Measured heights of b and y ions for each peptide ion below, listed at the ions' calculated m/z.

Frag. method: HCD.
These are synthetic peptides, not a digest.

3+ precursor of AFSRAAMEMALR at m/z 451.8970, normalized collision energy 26
175.1190	8	y1
219.1128	5	b2
245.6440	3	y4²⁺
288.2030	7	y2
302.6637	2	b6²⁺
359.2401	25	y3
368.1840	1	b7²⁺
375.6855	2	y6²⁺
432.7053	2	b8²⁺
462.2459	2	b4
490.2806	35	y4
524.7731	2	y9²⁺
533.2831	4	b5
568.2892	100	y10²⁺
604.3202	23	b6
619.3232	28	y5
641.8234	28	y11²⁺
735.3607	13	b7
750.3637	6	y6
864.4033	13	b8
892.4379	1	y8

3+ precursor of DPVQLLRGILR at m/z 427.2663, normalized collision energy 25
175.1190	2	y1
213.0870	11	b2
307.7085	6	y5²⁺
312.1554	6	b3
364.2505	17	y6²⁺
411.7452	1	b7²⁺
420.7925	24	y7²⁺
440.2140	2	b4
458.3085	3	y4
484.8218	96	y8²⁺
534.3560	100	y9²⁺
553.2980	1	b5
582.8824	10	y10²⁺

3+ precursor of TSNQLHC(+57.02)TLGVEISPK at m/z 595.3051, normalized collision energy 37
147.1128	17	y1
189.0870	26	b2
244.1656	100	y2
303.1299	2	b3
331.1976	56	y3
431.1885	4	b4
444.2816	20	y4
544.2725	2	b5
552.2919	3	y10²⁺
573.3243	25	y5
620.8214	19	y11²⁺
672.3926	8	y6
677.3634	3	y12²⁺
681.3315	4	b6
729.4141	48	y7
798.4141	7	y14²⁺
841.3621	5	b7
841.9302	6	y15²⁺
842.4982	11	y8
942.4098	3	b8
943.5459	11	y9
1103.5765	21	y10
1112.5153	4	b10
1240.6354	10	y11
1353.7195	3	y12

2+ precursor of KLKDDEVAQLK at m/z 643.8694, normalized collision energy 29
147.1128	45	y1
242.1863	28	b2
260.1969	25	y2
370.2813	11	b3
388.2554	9	y3
459.2926	17	y4
485.3082	11	b4
514.2745	17	b9²⁺
523.2798	87	y9²⁺
558.3610	11	y5
570.8166	12	b10²⁺
579.8219	34	y10²⁺
600.3351	12	b5
687.4036	18	y6
729.3777	5	b6
802.4305	22	y7
828.4462	14	b7
899.4833	26	b8
917.4575	80	y8
1027.5419	49	b9
1045.5524	100	y9
1140.6259	38	b10
1158.6365	54	y10

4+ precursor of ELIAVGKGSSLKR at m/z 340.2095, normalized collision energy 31
175.1190	15	y1
252.1686	1	y4²⁺
278.1715	7	y8³⁺
295.6847	2	y5²⁺
303.2139	7	y2
311.1943	15	y9³⁺
324.1954	11	y6²⁺
334.8733	17	y10³⁺
372.5680	2	y11³⁺
388.2429	17	y7²⁺
416.2980	4	y3
416.7536	100	y8²⁺
466.2878	37	y9²⁺
501.8064	36	y10²⁺
503.3300	7	y4
590.3621	7	y5
647.3835	56	y6
775.4785	2	y7
832.4999	11	y8

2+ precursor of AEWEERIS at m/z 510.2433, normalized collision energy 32
106.0499	2	y1
201.0870	27	b2
219.1339	1	y2
375.2350	8	y3
387.1663	3	b3
401.1799	2	b6²⁺
410.2034	6	y6²⁺
504.2776	38	y4
633.3203	65	y5
801.3526	8	b6
819.3995	100	y6
948.4421	4	y7

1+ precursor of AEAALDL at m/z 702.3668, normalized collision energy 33
132.1019	3	y1
201.0870	42	b2
247.1288	17	y2
272.1241	100	b3
343.1612	58	b4
360.2129	5	y3
431.2500	3	y4
456.2453	6	b5
502.2871	2	y5
571.2722	4	b6

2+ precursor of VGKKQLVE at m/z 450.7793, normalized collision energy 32
148.0604	47	y1
157.0972	11	b2
247.1288	22	y2
327.7185	17	b6²⁺
377.2527	24	b7²⁺
401.2451	22	y7²⁺
541.3456	9	b5
654.4297	100	b6
753.4981	9	b7
801.4828	21	y7